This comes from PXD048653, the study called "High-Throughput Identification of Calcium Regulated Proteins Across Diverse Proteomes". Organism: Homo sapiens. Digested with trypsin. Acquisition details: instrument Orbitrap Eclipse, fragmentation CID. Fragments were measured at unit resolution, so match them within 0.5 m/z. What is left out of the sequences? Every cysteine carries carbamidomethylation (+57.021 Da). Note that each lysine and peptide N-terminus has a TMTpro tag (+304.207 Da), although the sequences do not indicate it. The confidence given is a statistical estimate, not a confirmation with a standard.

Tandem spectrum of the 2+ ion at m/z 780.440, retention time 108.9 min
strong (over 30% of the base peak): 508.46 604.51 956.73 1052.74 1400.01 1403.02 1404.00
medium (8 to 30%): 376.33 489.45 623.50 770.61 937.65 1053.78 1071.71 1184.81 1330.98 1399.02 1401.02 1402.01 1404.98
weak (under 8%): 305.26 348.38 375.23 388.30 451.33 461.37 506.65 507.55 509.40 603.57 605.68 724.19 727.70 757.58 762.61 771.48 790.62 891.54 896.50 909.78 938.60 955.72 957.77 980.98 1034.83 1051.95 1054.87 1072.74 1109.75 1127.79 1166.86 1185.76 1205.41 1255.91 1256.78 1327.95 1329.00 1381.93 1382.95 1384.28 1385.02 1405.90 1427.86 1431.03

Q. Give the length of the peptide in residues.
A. Its length is 8 residues.

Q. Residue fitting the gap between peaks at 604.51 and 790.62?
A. Difference 186.11, in line with tryptophan (W) (residue mass 186.08).

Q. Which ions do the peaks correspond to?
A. y1 at 451.33 | y2 at 508.46 | y3 at 623.50 | y4 at 770.61 | y5 at 956.73 | y6 at 1071.71 | y7 at 1184.81 | b1 at 376.33 | b2 at 489.45 | b3 at 604.51 | b4 at 790.62 | b5 at 937.65 | b6 at 1052.74 | b7 at 1109.75 | a1 at 348.38 | a2 at 461.37 | a4 at 762.61 | y2 M+1 at 509.40 | b3 M+1 at 605.68 | y4 M+1 at 771.48 | y5 M+1 at 957.77 | b6 M+1 at 1053.78 | y6 M+1 at 1072.74 | y7 M+1 at 1185.76

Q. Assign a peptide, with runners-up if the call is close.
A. AIDWFDGK
ID confidence: very strong, 99%